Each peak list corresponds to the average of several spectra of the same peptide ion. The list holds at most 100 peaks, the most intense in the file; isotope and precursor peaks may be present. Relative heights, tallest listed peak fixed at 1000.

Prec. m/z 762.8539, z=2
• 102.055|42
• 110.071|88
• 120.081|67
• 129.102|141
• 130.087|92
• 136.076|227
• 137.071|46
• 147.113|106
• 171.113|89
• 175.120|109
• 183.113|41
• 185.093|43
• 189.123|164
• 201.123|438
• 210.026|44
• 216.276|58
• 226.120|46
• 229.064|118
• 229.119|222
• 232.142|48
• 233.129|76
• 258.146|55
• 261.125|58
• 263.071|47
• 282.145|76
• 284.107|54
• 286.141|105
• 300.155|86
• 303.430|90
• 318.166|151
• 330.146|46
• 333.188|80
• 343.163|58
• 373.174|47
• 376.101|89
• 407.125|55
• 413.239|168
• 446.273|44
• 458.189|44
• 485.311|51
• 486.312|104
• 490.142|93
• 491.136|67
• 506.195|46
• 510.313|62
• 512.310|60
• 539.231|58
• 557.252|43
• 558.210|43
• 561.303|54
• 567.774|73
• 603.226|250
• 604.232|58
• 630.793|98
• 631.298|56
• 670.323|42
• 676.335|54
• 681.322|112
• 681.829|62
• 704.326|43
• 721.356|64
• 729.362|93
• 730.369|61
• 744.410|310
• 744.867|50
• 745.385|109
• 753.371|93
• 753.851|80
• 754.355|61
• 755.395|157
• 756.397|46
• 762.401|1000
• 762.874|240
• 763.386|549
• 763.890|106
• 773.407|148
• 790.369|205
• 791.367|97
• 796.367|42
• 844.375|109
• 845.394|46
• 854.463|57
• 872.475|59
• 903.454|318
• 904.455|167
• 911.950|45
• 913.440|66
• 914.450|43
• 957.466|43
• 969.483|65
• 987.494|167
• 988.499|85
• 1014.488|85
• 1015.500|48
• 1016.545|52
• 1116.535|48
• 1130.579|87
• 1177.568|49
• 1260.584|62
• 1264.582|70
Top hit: YPSYGLN(+0.98)YYQQK
Chance of being right: 99%
Backbone bonds with an ion: 7 of 11
Residues the ladder does not order: Y1-P2, Y8-Q11
Interpreted peaks: [(129.102, "y1-18"), (130.087, "y1-17"), (136.076, "Y immonium"), (147.113, "y1"), (233.129, "a2"), (258.146, "y2-17"), (261.125, "b2"), (330.146, "b3-18"), (681.322, "b6"), (729.362, "y5"), (730.369, "y5 M+1"), (753.851, "precursor-18(2+)"), (754.355, "precursor-18(2+) M+1"), (796.367, "b7"), (844.375, "y6"), (957.466, "y7"), (1014.488, "y8"), (1015.500, "y8 M+1"), (1177.568, "y9"), (1264.582, "y10")]

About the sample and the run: Source species: Escherichia coli. Fragmentation was done with HCD.